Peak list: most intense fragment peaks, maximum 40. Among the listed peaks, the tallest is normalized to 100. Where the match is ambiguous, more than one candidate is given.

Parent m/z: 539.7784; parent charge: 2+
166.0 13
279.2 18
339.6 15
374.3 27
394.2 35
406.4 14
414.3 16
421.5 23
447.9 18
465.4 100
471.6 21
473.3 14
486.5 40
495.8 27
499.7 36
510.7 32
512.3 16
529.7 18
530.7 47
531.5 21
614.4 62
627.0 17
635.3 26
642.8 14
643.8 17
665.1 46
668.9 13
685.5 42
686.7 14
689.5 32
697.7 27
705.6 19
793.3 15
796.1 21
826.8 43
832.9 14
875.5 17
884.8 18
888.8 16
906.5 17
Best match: AITGASLADIM[+15.9949] - confident
PTMs: oxidation on M11 | Formula: C45H79N11O17S | Precursor error: +4.3 ppm | Matched intensity: 36% | Protein: Large ribosomal subunit protein eL24 (RPL24, P83731) | Specificity: one end was not made by the enzyme
Fragment ions: 166.0 -> y1, 279.2 -> y2, 394.2 -> y3, 465.4 -> y4, 793.3 -> y8, 414.3 -> b5, 614.4 -> b7, 685.5 -> b8, 473.3 -> a6, 530.7 -> parent-H2O^2, 686.7 -> b8 13C

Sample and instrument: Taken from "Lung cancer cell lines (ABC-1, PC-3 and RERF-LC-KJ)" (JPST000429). Species of origin: Homo sapiens. Conditions of this sample: strain: ABC-1; material: cells; health: lung adenocarcinoma. Proteins were proteolysed with trypsin. Spectra from LTQ Orbitrap, fragmentation method CID. Fragment m/z values are accurate only to about 0.5.